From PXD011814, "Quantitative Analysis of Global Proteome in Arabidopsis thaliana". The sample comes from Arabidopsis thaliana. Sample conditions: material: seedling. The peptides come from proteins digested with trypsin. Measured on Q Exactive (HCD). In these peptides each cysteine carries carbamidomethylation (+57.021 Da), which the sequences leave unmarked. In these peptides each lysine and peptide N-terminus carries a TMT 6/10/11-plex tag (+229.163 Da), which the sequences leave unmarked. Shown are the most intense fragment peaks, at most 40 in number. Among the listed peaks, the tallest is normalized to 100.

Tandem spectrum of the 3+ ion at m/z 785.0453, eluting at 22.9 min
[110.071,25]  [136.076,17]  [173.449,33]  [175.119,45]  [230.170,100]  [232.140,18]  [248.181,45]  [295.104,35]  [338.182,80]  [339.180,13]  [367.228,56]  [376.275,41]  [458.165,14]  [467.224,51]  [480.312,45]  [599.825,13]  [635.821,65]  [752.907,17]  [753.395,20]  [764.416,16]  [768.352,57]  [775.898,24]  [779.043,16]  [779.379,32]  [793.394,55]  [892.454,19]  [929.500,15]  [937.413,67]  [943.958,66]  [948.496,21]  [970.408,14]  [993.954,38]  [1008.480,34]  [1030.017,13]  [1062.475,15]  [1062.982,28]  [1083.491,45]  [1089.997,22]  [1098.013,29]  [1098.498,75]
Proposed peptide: HLPQSNLNDISDVSDEYR and a sodium ion in place of a proton (+21.982 Da), position not fixed by the fragments 40%; anything else 60%
Peak identities: 175.119: y1, 338.182: y2, 467.224: y3, 768.352: y6, 970.408: y8, 1083.491: y9, 937.413: y16 2+, 993.954: y17 2+, 367.228: b1, 480.312: b2, 635.821: b9 2+, 793.394: b12 2+, 943.958: b15 2+, 1008.480: b16 2+, 1089.997: b17 2+, 779.043: precursor-H2O 3+, 779.379: precursor-NH3 3+, 110.071: immonium H, 136.076: immonium Y, 230.170: intact tag